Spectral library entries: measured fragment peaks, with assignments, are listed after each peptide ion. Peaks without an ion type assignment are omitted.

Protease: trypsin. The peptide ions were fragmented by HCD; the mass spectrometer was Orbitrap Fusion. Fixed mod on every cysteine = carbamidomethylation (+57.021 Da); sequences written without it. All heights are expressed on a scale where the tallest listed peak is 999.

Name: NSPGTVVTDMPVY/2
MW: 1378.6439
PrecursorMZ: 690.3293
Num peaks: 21
136.076 386 imm. Y
174.088 188 a2
182.081 621 y1
202.082 179 b2
238.119 137 internal-PGT-18
256.129 116 internal-PGT
281.150 176 y2
328.171 104 internal-MPV
355.198 225 internal-PGTV
378.203 999 y3
454.266 174 internal-PGTVV
509.243 80 y4
538.263 165 b6-18
556.273 151 b6
637.331 89 b7-18
655.341 129 b7
853.407 74 b9-18
871.414 342 b9
984.444 146 b10-18
985.436 165 b10-17
1002.455 249 b10
Estimated confidence: near certain, 99%

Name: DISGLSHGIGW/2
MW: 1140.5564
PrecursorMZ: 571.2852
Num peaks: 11
110.071 202 imm. H
159.091 68 imm. W
201.123 999 a2
205.097 98 y1
229.118 245 b2
262.119 170 y2
656.316 64 y6
769.404 53 y7
826.424 88 y8
880.455 80 b9
913.454 445 y9
Estimated confidence: near certain, 99%

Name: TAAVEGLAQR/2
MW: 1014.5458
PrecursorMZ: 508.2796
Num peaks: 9
102.055 510 imm. E
145.097 684 a2
173.092 965 b2
175.119 435 y1
244.129 827 b3
544.320 531 y5
673.362 999 y6
772.429 496 y7
843.467 657 y8
Estimated confidence: near certain, 98%